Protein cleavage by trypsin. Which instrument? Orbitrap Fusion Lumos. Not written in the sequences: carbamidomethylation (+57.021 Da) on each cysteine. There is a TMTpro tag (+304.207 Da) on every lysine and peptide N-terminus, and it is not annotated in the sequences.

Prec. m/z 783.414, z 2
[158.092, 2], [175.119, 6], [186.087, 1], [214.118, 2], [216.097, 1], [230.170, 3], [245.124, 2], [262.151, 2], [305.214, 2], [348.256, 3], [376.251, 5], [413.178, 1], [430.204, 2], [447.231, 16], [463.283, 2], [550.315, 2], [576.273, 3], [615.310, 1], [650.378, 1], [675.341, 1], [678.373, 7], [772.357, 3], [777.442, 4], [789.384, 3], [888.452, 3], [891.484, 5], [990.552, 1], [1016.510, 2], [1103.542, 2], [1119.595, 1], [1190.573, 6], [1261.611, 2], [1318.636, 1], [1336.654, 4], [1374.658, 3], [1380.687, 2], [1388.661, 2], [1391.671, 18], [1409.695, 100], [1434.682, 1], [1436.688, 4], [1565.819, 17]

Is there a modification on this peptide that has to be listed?
None.

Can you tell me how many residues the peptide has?
12 residues in total.

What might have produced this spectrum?
ASSQVNVEGQSR
Confidence: 0.99

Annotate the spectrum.
175.12 is y1, 262.15 is y2, 447.23 is y4, 576.27 is y5, 675.34 is y6, 789.38 is y7, 888.45 is y8, 1016.51 is y9, 1103.54 is y10, 1190.57 is y11, 376.25 is b1, 463.28 is b2, 550.32 is b3, 678.37 is b4, 777.44 is b5, 891.48 is b6, 990.55 is b7, 1119.60 is b8, 158.09 is y1-NH3, 245.12 is y2-NH3, 430.20 is y4-NH3, 772.36 is y7-NH3, 348.26 is a1, 650.38 is a4, 1565.82 is precursor, 305.21 is cleaved tag

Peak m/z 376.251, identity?
The signal at m/z 376.251 is annotated b1: the first residue (A), charge 1+.

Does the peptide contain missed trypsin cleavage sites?
No, none.